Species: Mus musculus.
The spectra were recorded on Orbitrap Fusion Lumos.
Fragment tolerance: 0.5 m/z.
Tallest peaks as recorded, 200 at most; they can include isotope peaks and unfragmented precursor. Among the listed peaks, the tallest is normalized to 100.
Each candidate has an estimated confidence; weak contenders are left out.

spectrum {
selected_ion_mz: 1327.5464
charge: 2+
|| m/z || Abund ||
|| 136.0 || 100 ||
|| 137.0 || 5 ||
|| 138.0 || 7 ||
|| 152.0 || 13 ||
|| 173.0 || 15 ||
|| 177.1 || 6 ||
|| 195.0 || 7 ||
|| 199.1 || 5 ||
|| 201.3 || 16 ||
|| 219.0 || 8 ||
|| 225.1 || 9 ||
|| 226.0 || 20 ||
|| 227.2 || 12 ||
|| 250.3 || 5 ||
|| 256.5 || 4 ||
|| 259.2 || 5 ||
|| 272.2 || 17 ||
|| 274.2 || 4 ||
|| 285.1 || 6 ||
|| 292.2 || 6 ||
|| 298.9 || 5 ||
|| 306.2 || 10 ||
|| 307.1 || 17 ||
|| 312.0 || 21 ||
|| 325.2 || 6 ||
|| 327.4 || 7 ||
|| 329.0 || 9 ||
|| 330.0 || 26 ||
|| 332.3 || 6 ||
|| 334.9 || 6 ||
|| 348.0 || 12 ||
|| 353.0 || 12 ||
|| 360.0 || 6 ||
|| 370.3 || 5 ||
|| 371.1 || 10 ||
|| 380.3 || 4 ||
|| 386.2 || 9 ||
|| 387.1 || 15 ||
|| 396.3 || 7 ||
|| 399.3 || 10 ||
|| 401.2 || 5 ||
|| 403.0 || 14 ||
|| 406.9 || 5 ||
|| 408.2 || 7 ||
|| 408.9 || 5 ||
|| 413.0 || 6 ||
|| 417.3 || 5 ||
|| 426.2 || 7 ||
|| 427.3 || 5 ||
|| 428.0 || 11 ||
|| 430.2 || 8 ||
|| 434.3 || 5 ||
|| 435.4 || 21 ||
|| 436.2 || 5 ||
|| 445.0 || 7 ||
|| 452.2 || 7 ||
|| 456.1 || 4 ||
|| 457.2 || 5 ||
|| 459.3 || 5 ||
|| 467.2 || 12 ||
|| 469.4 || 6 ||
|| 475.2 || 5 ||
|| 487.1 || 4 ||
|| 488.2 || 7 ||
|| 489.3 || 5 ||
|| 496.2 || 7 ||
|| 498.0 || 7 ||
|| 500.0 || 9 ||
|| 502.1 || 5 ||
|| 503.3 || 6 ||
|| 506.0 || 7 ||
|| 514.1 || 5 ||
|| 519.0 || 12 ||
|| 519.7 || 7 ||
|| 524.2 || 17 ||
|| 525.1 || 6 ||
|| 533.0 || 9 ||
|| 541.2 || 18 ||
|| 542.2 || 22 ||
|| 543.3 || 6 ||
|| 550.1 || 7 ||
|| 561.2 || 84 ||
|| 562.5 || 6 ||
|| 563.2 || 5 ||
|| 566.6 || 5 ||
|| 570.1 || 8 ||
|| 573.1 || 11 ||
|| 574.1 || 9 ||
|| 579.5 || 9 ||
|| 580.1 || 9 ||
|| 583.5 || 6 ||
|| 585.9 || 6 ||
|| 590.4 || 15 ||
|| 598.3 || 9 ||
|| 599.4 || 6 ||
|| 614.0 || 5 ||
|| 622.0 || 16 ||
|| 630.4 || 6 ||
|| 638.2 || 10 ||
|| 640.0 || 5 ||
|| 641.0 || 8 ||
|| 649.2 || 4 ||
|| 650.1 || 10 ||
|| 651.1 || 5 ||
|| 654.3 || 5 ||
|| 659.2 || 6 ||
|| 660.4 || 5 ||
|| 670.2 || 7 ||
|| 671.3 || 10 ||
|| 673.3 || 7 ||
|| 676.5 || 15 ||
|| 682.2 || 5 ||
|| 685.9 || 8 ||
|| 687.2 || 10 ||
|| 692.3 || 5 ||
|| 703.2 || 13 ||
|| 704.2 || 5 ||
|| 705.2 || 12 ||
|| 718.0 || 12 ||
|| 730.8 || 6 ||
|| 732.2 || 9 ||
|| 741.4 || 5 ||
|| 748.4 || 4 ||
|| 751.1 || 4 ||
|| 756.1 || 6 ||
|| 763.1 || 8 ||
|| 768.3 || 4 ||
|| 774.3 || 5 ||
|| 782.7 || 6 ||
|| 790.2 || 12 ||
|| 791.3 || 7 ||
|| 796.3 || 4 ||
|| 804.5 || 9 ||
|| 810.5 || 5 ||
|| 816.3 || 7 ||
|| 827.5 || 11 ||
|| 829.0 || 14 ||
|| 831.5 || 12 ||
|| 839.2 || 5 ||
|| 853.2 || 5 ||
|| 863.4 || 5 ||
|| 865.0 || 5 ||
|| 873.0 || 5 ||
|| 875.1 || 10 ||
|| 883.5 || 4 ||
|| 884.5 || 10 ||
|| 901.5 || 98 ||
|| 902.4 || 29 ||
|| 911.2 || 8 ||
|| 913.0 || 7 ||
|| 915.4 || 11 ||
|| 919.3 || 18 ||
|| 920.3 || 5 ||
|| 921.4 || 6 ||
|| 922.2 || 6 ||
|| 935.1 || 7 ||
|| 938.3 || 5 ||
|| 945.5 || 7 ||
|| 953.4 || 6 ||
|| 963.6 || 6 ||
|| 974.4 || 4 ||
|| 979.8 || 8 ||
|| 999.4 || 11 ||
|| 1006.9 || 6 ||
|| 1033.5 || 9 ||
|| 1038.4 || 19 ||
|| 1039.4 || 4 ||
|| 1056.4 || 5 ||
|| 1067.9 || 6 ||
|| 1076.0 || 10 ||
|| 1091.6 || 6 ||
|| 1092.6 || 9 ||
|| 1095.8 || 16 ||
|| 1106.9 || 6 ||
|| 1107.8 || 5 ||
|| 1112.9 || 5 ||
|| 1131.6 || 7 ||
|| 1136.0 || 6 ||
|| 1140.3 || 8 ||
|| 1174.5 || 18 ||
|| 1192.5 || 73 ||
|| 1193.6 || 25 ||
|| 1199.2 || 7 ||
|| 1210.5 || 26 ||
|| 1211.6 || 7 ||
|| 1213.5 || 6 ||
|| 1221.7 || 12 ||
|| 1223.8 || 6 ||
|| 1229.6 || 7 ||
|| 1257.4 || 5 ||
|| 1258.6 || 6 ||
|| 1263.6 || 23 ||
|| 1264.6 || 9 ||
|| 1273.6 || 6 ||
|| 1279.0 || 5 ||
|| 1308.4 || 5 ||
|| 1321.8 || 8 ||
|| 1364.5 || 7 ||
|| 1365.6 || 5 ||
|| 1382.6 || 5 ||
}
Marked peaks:
  272.2 y2
  435.4 y3
  659.2 y5
  774.3 y6
  902.4 y7
  999.4 y8
  1193.6 y10
  201.3 b2
  332.3 b3
  1192.5 b12
  417.3 y3-H2O
  561.2 y5-H3PO4
  676.5 y6-H3PO4
  804.5 y7-H3PO4
  901.5 y8-H3PO4
  1273.6 y11-NH3
  1263.6 y12-H3PO4
  401.2 b4-H2O
  1174.5 b12-H2O
  136.0 immonium Y
  436.2 y3 13C
  1264.6 y12-H3PO4 13C
Sequences that fit:
1. TVMSGENADEASTAPGHPQDGS[Phospho]YPR 80%
2. TVMSGENADEAS[Phospho]TAPGHPQDGSYPR 5%
3. TVMSGENADEAST[Phospho]APGHPQDGSYPR 5%
The fragments leave the site open.
Species: Mus musculus; Observed mass: 2653.078 Da